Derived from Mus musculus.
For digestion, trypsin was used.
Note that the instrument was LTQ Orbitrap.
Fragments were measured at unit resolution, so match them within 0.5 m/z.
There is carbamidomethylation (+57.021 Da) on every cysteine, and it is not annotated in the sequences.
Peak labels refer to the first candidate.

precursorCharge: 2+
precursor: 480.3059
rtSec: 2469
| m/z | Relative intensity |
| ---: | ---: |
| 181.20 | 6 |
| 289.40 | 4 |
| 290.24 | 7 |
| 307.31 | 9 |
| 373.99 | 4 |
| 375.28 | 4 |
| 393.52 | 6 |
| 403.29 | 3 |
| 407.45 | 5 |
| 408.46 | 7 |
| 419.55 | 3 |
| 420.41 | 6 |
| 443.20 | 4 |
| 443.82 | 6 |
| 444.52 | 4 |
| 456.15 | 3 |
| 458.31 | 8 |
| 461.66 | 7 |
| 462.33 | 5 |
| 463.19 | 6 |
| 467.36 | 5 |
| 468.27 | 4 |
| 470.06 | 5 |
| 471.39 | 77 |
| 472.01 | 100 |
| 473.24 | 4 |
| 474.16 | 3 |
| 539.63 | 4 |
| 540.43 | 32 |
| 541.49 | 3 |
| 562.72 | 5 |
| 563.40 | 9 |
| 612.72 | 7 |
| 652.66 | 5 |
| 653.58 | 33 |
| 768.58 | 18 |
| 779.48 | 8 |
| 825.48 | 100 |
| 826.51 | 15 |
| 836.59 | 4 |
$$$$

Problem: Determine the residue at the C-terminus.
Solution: The residue is arginine (R).

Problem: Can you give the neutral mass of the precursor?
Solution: 958.597 Da; that is (m/z − 1.00728) times 2.

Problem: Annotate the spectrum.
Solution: 181.20 (y1+), 393.52 (y3+), 540.43 (y4+), 653.58 (y5+), 768.58 (y6+), 825.48 (y7+), 307.31 (b3+), 420.41 (b4+), 779.48 (b7+), 289.40 (b3-H2O+), 290.24 (b3-NH3+), 403.29 (b4-NH3+), 471.39 (p-H2O++), 541.49 (y4+ M+1), 826.51 (y7+ M+1)

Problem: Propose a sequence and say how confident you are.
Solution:
#1 K[Label:13C(6)]GDIFLVR[Label:13C(6)] | 99%

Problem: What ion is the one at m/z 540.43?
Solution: The ion at m/z 540.43 is y4+, corresponding to the last 4 residues (FLVR), charge 1+.

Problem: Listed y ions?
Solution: y1, y3, y4, y5, y6 and y7.

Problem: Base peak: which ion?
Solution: m/z 825.48 represents y7+, namely the last 7 residues (GDIFLVR), charge 1+.

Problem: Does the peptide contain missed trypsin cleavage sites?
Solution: Count: 0.